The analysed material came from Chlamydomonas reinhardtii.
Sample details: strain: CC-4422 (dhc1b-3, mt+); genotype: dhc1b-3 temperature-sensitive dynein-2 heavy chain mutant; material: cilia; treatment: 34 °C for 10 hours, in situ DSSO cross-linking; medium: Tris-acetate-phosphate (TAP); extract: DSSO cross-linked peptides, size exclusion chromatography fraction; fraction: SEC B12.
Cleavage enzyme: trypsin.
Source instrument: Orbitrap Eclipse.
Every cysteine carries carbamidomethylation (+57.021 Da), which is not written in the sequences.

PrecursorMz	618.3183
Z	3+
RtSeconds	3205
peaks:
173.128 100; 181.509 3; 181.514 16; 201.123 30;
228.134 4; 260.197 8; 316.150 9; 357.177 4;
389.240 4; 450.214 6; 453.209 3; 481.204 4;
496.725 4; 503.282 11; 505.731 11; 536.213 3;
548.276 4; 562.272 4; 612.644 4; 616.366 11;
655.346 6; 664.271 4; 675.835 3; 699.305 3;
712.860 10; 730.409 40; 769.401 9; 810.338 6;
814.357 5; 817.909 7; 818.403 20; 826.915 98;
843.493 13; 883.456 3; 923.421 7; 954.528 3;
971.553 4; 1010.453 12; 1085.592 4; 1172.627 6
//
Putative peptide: SLDLDHSNQLNLNELK
Estimated confidence: 0.99
Other contenders: none close
Modifications: none | Monoisotopic mass: 1851.9327 Da | Error: +0.2 ppm | Bond coverage: 14 of 15 | Protein match: Uncharacterized protein (CHLRE_17g718750v5, A0A2K3CQ70) | Protein positions: 411-426 | Order taken from the database: L15-K16
Identified fragments: a2 173.128, b2 201.123, int. LN 228.134, y2 260.197, b3 316.150, int. LNE 357.177, y3 389.240, int. LDHS 453.209, int. DLDH 481.204, b9-H2O²⁺ 496.725, y4 503.282, b9²⁺ 505.731, b10²⁺ 562.272, precursor-NH3³⁺ 612.644, y5 616.366, y11²⁺ 655.346, b12²⁺ 675.835, y12²⁺ 712.860, y6 730.409, y13²⁺ 769.401, y14-H2O²⁺ 817.909, y14-NH3²⁺ 818.403, y14²⁺ 826.915, y7 843.493, y15²⁺ 883.456, y8-NH3 954.528, y8 971.553, b9 1010.453, y9 1085.592, y10 1172.627